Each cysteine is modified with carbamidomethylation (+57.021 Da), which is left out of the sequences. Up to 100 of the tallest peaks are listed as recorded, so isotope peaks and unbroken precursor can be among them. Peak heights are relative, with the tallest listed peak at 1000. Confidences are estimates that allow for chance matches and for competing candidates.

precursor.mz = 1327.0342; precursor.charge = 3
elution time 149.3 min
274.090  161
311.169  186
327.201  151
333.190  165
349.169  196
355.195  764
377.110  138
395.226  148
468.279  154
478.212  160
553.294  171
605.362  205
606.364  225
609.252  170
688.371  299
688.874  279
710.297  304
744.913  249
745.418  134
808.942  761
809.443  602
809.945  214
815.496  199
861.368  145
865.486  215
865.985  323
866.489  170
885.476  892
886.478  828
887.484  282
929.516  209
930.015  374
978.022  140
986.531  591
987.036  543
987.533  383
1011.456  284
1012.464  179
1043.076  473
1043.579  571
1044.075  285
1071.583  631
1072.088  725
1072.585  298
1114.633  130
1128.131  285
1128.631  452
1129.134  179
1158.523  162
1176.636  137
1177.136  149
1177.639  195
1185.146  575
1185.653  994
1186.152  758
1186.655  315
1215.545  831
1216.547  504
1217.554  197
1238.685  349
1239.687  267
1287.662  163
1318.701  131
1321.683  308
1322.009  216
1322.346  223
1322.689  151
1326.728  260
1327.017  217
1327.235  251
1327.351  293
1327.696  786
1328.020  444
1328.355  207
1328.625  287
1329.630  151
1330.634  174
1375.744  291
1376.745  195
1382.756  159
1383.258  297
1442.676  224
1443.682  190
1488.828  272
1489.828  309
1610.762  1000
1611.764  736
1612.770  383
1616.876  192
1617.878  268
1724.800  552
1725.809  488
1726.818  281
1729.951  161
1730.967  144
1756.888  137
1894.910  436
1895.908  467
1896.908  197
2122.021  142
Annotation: y3 = 349.17, y4 = 478.21, y5 = 609.25, y6 = 710.30, y9 = 1011.46, y10 = 1158.52, y11 = 1215.55, y13 = 1442.68, y15 = 1610.76, y16 = 1724.80, y18 = 1894.91, y20 = 2122.02, b3 = 355.20, b4 = 468.28, b10 = 1238.69, b11 = 1375.74, b11^2 = 688.37, b12 = 1488.83, b12^2 = 744.91, b13 = 1616.88, b13^2 = 808.94, b14 = 1729.95, b14^2 = 865.49, b15^2 = 929.52, b16^2 = 986.53, b17^2 = 1043.08, b18^2 = 1071.58, b19^2 = 1128.13, b20^2 = 1185.15, b24^2 = 1382.76, b16-NH3^2 = 978.02, b20-NH3^2 = 1176.64, a3 = 327.20, precursor^3 = 1327.02, b11^2 iso1 = 688.87, b12^2 iso1 = 745.42, b13^2 iso1 = 809.44, b13^2 iso2 = 809.95, b14^2 iso1 = 865.99, b14^2 iso2 = 866.49, b15^2 iso1 = 930.02, b16^2 iso1 = 987.04, b16^2 iso2 = 987.53, y9 iso1 = 1012.46, b17^2 iso1 = 1043.58, b17^2 iso2 = 1044.08, b18^2 iso1 = 1072.09, b18^2 iso2 = 1072.59, b19^2 iso1 = 1128.63, b19^2 iso2 = 1129.13, b20-NH3^2 iso1 = 1177.14, b20-NH3^2 iso2 = 1177.64, b20^2 iso1 = 1185.65, b20^2 iso2 = 1186.15, b20^2 iso3 = 1186.66, y11 iso1 = 1216.55, y11 iso2 = 1217.55, b10 iso1 = 1239.69, precursor^3 iso1 = 1327.35, precursor^3 iso2 = 1327.70, precursor^3 iso3 = 1328.02, b11 iso1 = 1376.75, b24^2 iso1 = 1383.26, y13 iso1 = 1443.68, b12 iso1 = 1489.83, y15 iso1 = 1611.76, y15 iso2 = 1612.77, b13 iso1 = 1617.88, y16 iso1 = 1725.81, y16 iso2 = 1726.82, b14 iso1 = 1730.97, y18 iso1 = 1895.91, y18 iso2 = 1896.91
Call: (ac)-AQILPIRFQEHLQLQNLGINPANIGFSTLTMESDK
Conf.: 0.99
Elemental formula: C177H284N48O54S
Theoretical neutral mass: 3978.0673 Da
Explained intensity: 80%
Cleavages seen: 21 of 34
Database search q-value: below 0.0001
Measured neutral mass: 3978.081 Da
Order not shown by the fragments: A1-I3, P5-E10, P21-A22, N23-I24, S27-L29, S33-K35

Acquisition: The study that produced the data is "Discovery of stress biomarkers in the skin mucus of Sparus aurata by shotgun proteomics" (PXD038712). Sample: Sparus aurata. The peptides result from digestion with trypsin. Instrument for these spectra: Q Exactive.